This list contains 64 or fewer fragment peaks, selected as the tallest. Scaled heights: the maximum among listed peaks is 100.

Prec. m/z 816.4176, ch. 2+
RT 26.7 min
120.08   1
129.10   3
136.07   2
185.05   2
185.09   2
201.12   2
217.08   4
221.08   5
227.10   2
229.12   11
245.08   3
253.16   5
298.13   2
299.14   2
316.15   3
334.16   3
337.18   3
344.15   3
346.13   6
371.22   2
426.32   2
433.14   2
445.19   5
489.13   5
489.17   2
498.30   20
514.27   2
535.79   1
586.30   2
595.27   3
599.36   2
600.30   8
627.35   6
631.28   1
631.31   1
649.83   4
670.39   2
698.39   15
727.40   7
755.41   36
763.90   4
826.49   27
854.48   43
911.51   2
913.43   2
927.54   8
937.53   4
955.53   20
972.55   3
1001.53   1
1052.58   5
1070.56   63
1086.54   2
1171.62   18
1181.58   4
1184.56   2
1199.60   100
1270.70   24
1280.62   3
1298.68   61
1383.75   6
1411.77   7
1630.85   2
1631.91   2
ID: IRLDEAGVTDEVLDS (99%)
PTMs: none | Chemical formula: C68H114N18O28 | Calculated mass: 1630.8050 Da | Mass error: +9.6 ppm | Matched intensity: 84% | Bonds covered: 11 of 14 | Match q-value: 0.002 | Protein match: Protein-tyrosine sulfotransferase 1 (TPST1, O60507) | Location: 122-136 | Observed mass: 1630.821 Da
Assigned peaks:
m/z 217.08: int TD
m/z 221.08: y2
m/z 229.12: int LD
m/z 245.08: int DE
m/z 253.16: b2-NH3
m/z 316.15: y3-H2O
m/z 334.16: y3
m/z 344.15: int DEV
m/z 346.13: int TDE
m/z 445.19: int VTDE
m/z 498.30: b4
m/z 514.27: int RLDE
m/z 535.79: b10(2+)
m/z 599.36: a5
m/z 600.30: b11(2+)
m/z 627.35: b5
m/z 649.83: b12(2+)
m/z 670.39: a6
m/z 698.39: b6
m/z 755.41: b7
m/z 763.90: b14(2+)
m/z 826.49: a8
m/z 854.48: b8
m/z 927.54: a9
m/z 937.53: b9-H2O
m/z 955.53: b9
m/z 1070.56: b10
m/z 1171.62: a11
m/z 1181.58: b11-H2O
m/z 1199.60: b11
m/z 1298.68: b12
m/z 1383.75: a13
m/z 1411.77: b13

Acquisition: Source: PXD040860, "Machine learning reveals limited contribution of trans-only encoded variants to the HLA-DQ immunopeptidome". Source species: Homo sapiens. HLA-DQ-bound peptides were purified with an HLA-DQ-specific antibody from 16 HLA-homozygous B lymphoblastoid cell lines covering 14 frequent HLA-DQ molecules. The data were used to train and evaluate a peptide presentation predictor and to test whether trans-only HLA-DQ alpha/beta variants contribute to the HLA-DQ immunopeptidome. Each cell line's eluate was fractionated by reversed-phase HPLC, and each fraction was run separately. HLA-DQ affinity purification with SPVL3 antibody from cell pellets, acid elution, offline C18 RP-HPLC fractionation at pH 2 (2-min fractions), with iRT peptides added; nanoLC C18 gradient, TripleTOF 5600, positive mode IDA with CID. The sample: run type: fraction series; strain: IHW09063; material: HLA-homozygous B lymphoblastoid cells; medium: RPMI with 15% fetal bovine serum and sodium pyruvate; extract: HLA-DQ-bound peptides (SPVL3 antibody affinity eluate); fraction: RP-HPLC fraction 22. There was no protease digestion in this experiment. Mass spectrometer: TripleTOF 5600.